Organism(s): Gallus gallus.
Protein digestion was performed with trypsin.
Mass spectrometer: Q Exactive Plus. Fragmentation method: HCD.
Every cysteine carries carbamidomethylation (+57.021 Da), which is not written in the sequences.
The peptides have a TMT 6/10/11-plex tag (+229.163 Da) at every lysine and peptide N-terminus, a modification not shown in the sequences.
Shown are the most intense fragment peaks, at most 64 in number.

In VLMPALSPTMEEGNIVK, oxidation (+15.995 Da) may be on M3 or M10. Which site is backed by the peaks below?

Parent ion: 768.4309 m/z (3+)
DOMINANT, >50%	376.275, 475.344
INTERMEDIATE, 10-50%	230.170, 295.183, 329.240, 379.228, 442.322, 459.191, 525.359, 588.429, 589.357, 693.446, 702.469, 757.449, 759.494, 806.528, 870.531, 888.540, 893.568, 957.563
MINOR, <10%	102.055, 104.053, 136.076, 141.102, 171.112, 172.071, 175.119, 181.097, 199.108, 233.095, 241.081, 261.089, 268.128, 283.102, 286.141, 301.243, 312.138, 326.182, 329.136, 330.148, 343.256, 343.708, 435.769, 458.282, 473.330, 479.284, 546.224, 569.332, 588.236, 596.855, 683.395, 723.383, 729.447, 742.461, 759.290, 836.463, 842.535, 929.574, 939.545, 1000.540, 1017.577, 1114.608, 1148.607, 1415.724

The modified residue is M3: VLM[Oxidation]PALSPTMEEGNIVK. Ion(s) b3 at 589.357, b5 at 757.449 and b7 at 957.563: match for M3, no match for M10.

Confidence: 0.99
What each peak is: 102.06: immonium E | 104.05: immonium M | 171.11: internal PT-CO | 172.07: internal GN | 181.10: internal PT-H2O | 199.11: internal PT | 230.17: intact tag | 233.10: internal TM | 261.09: internal ME | 268.13: internal SPT-H2O | 286.14: internal SPT | 301.24: a1 | 312.14: internal PTM-H2O | 329.24: b1 | 330.15: internal PTM | 376.28: y1 | 435.77: y6-H2O²⁺ | 442.32: b2 | 459.19: internal PTME | 475.34: y2 | 525.36: b3-CH4SO | 588.24: internal PTMEE | 588.43: y3 | 589.36: b3 | 693.45: b5-CH4SO | 702.47: y4 | 729.45: a5 | 742.46: y5-NH3 | 757.45: b5 | 759.49: y5 | 806.53: b6-CH4SO | 842.54: a6 | 870.53: b6 | 888.54: y6 | 893.57: b7-CH4SO | 929.57: a7 | 939.55: b7-H2O | 957.56: b7 | 1000.54: y7-NH3 | 1017.58: y7 | 1148.61: y8